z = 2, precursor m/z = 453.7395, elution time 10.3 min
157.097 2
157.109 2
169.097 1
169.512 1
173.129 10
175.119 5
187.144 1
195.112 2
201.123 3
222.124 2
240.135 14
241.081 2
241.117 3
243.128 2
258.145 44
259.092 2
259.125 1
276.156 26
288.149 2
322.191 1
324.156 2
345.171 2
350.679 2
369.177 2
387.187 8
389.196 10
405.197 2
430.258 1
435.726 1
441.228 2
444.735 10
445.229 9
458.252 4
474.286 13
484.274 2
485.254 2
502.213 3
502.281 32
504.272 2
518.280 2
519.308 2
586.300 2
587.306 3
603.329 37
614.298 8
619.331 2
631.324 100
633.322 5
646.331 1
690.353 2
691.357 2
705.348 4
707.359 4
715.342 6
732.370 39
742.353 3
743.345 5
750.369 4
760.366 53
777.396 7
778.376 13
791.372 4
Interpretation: RMTLEEK
Conf.: 0.99
Modifications: none
Formula: C37H67N11O13S
Calculated monoisotopic mass: 905.4641 Da
Precursor mass error: +0.4 ppm
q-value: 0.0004
Neutral mass: 905.464 Da
Order not shown by the fragments: none
Matched peaks: 631.324 b5, 760.366 b6, 258.145 y2-H2O, 732.370 a6, 603.329 a5, 502.281 b4, 276.156 y2, 474.286 a4, 444.735 parent-H2O++, 389.196 b3, 445.229 parent-NH3++, 614.298 b5-NH3, 387.187 y3-H2O, 743.345 b6-NH3, 750.369 y6, 742.353 b6-H2O, 243.128 b4-NH3++, 619.331 y5, 405.197 y3, 241.081 int. EE-H2O, 484.274 b4-H2O, 288.149 b2, 485.254 b4-NH3, 259.092 int. EE, 518.280 y4

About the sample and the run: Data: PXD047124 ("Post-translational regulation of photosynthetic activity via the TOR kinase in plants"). This sample is of Nicotiana benthamiana origin. The sample: material: leaf; treatment: AZD-8055 (TOR inhibitor); dose: 10 µM. Digestion of the proteins employed trypsin. Note that the data were acquired on Q Exactive with HCD fragmentation.